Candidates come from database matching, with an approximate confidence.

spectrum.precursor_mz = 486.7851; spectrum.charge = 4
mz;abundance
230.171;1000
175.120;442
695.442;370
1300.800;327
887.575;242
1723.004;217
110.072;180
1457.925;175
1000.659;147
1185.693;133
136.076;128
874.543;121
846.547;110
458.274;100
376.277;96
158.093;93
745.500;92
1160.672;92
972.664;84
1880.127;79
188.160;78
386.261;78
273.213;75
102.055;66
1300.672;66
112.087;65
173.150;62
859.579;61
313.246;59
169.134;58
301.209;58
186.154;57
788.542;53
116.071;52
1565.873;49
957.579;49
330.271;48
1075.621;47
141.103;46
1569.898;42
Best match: (+229.16)-TGK(+229.16)EM(+15.99)LDYK(+229.16)R
Chance of being right: 90%
PTMs: a TMT 6/10/11-plex tag on the N-terminus, a TMT 6/10/11-plex tag on K3, oxidation on M5 and a TMT 6/10/11-plex tag on K9; Formula: C77[13C]12H149N18[15N]3O24S; Calculated mass: 1943.1119 Da; Precursor error: -0.3 ppm; Matched intensity: 49%; Bond coverage: 4 of 9; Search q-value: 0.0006; From protein: UBX domain-containing protein 4 (UBXN4, Q92575); Species: Homo sapiens; Precursor neutral mass: 1943.111 Da; Order not fixed by the main ion series: T1-K3, M5-D7, Y8-K9
Interpreted peaks: 102.055 is Imm-E, 112.087 is Imm-R-NH3, 136.076 is Imm-Y, 158.093 is y1-NH3, 175.120 is y1, 230.171 is cleaved tag, 695.442 is y3, 745.500 is b3, 846.547 is a4, 874.543 is b4, 957.579 is b5-CH4SO, 1185.693 is b7-CH4SO

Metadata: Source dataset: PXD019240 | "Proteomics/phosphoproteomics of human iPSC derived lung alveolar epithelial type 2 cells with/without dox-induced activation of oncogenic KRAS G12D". Sample origin: Homo sapiens. Conditions of this sample: strain: iPSC line with NKX2-1 GFP and SFTPC tdTomato reporters; material: iPSC-derived alveolar epithelial type 2 cells; genotype: doxycycline-inducible KRAS G12D in AAVS1; extract: whole proteome; tmt mix: doxycycline vs vehicle. Cleaved with trypsin. Instrument used: Q Exactive HF-X. Charge deconvolution was applied to those fragments whose charge was readable.